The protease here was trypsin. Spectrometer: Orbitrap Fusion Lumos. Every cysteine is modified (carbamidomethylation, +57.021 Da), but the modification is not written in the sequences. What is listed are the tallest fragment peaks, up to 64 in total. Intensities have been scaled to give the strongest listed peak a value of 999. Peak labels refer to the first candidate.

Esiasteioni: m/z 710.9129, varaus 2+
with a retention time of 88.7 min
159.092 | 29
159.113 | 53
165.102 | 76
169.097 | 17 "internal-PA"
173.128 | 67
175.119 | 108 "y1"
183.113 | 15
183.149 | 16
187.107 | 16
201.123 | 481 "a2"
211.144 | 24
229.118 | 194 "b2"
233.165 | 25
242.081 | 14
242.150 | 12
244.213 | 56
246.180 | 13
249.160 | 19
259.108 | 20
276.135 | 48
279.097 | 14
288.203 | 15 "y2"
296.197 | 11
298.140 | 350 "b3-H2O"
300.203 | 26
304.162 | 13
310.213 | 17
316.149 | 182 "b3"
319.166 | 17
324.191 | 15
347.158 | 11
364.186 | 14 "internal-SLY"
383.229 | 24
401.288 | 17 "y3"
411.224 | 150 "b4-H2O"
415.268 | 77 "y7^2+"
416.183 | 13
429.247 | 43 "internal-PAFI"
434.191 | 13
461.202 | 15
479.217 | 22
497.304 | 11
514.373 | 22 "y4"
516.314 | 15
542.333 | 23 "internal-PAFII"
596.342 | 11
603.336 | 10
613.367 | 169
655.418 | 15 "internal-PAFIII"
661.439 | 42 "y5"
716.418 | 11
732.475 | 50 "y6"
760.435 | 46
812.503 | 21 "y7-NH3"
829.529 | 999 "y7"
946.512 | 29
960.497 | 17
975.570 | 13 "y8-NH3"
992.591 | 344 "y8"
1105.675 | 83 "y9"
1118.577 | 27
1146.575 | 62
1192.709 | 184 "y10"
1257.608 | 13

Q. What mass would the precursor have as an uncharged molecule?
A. The m/z less the proton mass (1.00728), all multiplied by 2, is 1419.811 Da.

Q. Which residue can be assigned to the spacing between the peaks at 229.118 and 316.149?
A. The two peaks differ by 87.031; this matches serine (S), residue mass 87.032.

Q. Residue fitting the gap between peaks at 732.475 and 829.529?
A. The spacing of 97.054 matches proline (P), whose residue mass is 97.053.

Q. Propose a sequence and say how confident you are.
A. DISLYPAFIIIR, near certain, 99%